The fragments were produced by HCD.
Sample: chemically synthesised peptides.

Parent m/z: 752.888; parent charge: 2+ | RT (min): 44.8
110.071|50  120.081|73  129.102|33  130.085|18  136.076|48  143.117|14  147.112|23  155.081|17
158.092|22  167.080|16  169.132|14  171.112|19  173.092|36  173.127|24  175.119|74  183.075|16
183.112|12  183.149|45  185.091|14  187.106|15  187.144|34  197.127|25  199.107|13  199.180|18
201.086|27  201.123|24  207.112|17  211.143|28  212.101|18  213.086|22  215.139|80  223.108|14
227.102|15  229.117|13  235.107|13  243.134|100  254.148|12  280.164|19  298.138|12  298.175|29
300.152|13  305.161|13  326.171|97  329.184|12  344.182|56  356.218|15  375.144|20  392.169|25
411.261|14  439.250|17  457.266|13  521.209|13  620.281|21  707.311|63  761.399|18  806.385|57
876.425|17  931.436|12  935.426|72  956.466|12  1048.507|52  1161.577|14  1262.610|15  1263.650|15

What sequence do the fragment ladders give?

The precursor is at m/z 752.888, its charge is 2+, and its neutral mass is 1503.761 Da.

The y ladder begins at 19.018 (water plus a proton) and is read from the C-terminus:
y1 175.119: +156.101 = R
y3 392.169: +217.050 = a gap that may be C(+57.02) + G (this step gives no order)
y4 521.209: +129.040 = E
y5 620.281: +99.072 = V
y6 707.311: +87.030 = S
y7 806.385: +99.074 = V
y8 935.426: +129.041 = E
y9 1048.507: +113.081 = L/I
y10 1161.577: +113.070 = L/I
Between the last y ion and the whole peptide (MH+): 343.19 = a gap (residues unknown)

The b-ion series, read from the N-terminus, with a start of 1.007 (one proton):
b2 243.134: +242.127 = a gap that may be E + L/I, or K + N (this step gives no order)
b3 344.182: +101.048 = T
b4 457.266: +113.084 = L/I

Putting the steps together: <gap 242.127>TLLEVSVE<gap 217.050>R. This is not a full sequence. Leu and Ile weigh the same, so both are written L.

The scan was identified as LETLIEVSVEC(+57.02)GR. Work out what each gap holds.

242.127 = LE (calculated 242.127)
217.050 = C(+57.02)G (calculated 217.052)
Whole peptide: calculated 1503.760 Da, measured 1503.761.

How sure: near certain, 99%
Peak annotations:
b2 243.134
b3-H2O 326.171
a2 215.139
y1 175.119
y8 935.426
y6 707.311
y7 806.385
b3 344.182
y9 1048.507
y3 392.169
int(EV-CO) 201.123
y1-NH3 158.092
y5 620.281
y3-NH3 375.144
b4-H2O 439.250
int(LIE) 356.218
int(VS) 187.106
y10 1161.577
int(EV) 229.117
y4 521.209
b4 457.266